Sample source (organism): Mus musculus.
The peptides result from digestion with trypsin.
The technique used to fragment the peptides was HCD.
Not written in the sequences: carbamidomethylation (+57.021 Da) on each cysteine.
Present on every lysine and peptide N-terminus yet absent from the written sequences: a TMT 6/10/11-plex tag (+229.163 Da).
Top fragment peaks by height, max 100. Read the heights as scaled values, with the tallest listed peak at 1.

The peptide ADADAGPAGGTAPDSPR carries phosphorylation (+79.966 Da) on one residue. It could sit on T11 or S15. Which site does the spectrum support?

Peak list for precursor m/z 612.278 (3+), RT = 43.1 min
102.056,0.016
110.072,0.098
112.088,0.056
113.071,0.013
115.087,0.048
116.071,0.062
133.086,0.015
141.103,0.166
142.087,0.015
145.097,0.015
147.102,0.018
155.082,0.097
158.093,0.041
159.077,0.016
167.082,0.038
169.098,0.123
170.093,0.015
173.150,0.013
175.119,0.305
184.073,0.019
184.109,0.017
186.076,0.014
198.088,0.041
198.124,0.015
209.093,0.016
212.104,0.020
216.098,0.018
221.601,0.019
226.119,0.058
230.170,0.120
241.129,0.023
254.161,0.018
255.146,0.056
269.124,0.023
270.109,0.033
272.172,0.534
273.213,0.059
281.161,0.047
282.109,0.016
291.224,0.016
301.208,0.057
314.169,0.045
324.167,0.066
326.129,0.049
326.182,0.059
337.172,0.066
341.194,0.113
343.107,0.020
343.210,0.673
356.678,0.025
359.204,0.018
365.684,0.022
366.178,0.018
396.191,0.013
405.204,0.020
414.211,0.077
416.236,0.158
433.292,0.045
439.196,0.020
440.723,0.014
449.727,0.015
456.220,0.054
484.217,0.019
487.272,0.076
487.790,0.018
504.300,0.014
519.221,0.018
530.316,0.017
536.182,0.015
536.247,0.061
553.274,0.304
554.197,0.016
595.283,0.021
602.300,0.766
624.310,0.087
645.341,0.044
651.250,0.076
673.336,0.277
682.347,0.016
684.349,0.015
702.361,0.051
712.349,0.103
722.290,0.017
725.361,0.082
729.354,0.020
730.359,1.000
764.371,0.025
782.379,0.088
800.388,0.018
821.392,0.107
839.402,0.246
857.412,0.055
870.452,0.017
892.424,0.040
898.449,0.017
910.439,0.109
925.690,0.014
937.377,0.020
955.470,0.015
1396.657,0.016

It sits on S15: ADADAGPAGGTAPDS(+79.97)PR. The assignment to S15 agrees with y(5)++ at 326.129, y(5) at 651.250 and y(6) at 722.290, while the assignment to T11 does not.

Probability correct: 0.99
Identified fragments: [(112.088, "Imm-R-NH3"), (141.103, "int. PA-CO"), (155.082, "int. GP"), (158.093, "y(1)-NH3"), (159.077, "int. GT"), (169.098, "int. PA"), (175.119, "y(1)"), (198.088, "int. GGT-H2O"), (216.098, "int. GGT"), (226.119, "int. AGP"), (230.170, "cleaved tag"), (254.161, "y(2)-H2O"), (255.146, "y(2)-NH3"), (272.172, "y(2)"), (273.213, "a(1)"), (301.208, "b(1)"), (326.129, "y(5)++"), (341.194, "y(3)-H3PO4"), (416.236, "b(2)"), (456.220, "y(4)-H3PO4"), (487.272, "b(3)"), (536.182, "y(4)-H2O"), (553.274, "y(5)-H3PO4"), (554.197, "y(4)"), (602.300, "b(4)"), (624.310, "y(6)-H3PO4"), (645.341, "a(5)"), (651.250, "y(5)"), (673.336, "b(5)"), (702.361, "a(6)"), (712.349, "b(6)-H2O"), (722.290, "y(6)"), (725.361, "y(7)-H3PO4"), (730.359, "b(6)"), (782.379, "y(8)-H3PO4"), (839.402, "y(9)-H3PO4"), (870.452, "a(8)"), (898.449, "b(8)"), (910.439, "y(10)-H3PO4"), (937.377, "y(9)"), (955.470, "b(9)"), (1396.657, "b(14)")]